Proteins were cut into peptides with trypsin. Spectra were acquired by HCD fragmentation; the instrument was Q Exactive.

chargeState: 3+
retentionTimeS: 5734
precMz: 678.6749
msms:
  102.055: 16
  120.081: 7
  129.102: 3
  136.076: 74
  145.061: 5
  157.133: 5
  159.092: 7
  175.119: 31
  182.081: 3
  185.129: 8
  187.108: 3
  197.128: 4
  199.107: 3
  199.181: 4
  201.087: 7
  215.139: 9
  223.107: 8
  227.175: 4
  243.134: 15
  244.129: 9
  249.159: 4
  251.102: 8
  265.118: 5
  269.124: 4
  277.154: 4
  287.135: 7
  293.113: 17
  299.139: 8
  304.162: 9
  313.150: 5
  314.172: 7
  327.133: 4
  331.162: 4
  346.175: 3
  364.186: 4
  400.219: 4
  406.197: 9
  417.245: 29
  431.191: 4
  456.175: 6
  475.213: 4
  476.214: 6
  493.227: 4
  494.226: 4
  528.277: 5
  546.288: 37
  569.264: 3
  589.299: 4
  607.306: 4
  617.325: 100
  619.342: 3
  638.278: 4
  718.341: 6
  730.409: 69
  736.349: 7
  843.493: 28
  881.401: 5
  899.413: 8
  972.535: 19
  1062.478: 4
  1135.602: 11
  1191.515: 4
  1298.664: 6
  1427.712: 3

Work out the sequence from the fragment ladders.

Precursor (3+) at m/z 678.6749: neutral mass 2033.003 Da.

y ladder from the C-terminus, baseline water + proton = 19.018:
y1 175.119: +156.101 = R
y2 304.162: +129.043 = E
y3 417.245: +113.083 = L/I
y4 546.288: +129.043 = E
y5 617.325: +71.037 = A
y6 730.409: +113.084 = L/I
y7 843.493: +113.084 = L/I
y8 972.535: +129.042 = E
y9 1135.602: +163.067 = Y
y10 1298.664: +163.062 = Y
y11 1427.712: +129.048 = E
Last y ion to whole peptide (MH+): 606.30 = unidentified residues

With a proton (1.007) as the starting point, the b ladder from the N-terminus reads:
b2 145.061: +144.054 = a gap that could be G + S
b3 244.129: +99.068 = V
b4 331.162: +87.033 = S
b5 494.226: +163.064 = Y
b6 607.306: +113.080 = L/I
b7 736.349: +129.043 = E
b8 899.413: +163.064 = Y
b9 1062.478: +163.065 = Y
b10 1191.515: +129.037 = E

What the steps support is [144.054 Da]VSYLEYYELLAELER; they leave the rest open. Mass does not tell L from I, so L stands for either.

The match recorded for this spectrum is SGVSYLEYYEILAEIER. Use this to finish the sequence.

The gap of 144.054 is SG, calculated 144.053.
Total: 2032.999 Da calculated, 2033.003 Da from the precursor.

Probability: 0.99
Annotated peaks: 102.06 Imm-E | 136.08 Imm-Y | 145.06 b2+ | 157.13 internal LA-CO | 175.12 y1+ | 185.13 internal LA | 187.11 internal VS | 199.18 internal IL-CO | 201.09 internal AE | 215.14 internal LE-CO | 223.11 internal SY-CO | 227.18 internal IL | 243.13 internal LE | 244.13 b3+ | 249.16 internal YL-CO | 251.10 internal SY | 265.12 internal EY-CO | 277.15 internal YL | 287.14 y2-NH3+ | 293.11 internal EY | 299.14 internal YY-CO | 304.16 y2+ | 313.15 b4-H2O+ | 314.17 internal LAE | 327.13 internal YY | 331.16 b4+ | 346.18 internal SYL-H2O | 364.19 internal SYL | 400.22 y3-NH3+ | 406.20 internal YLE | 417.25 y3+ | 456.18 internal EYY | 476.21 b5-H2O+ | 493.23 internal SYLE | 494.23 b5+ | 528.28 y4-H2O+ | 546.29 y4+ | 569.26 internal YLEY | 589.30 b6-H2O+ | 607.31 b6+ | 617.33 y5+ | 718.34 b7-H2O+ | 730.41 y6+ | 736.35 b7+ | 843.49 y7+ | 881.40 b8-H2O+ | 899.41 b8+ | 972.54 y8+ | 1062.48 b9+ | 1135.60 y9+ | 1191.52 b10+ | 1298.66 y10+ | 1427.71 y11+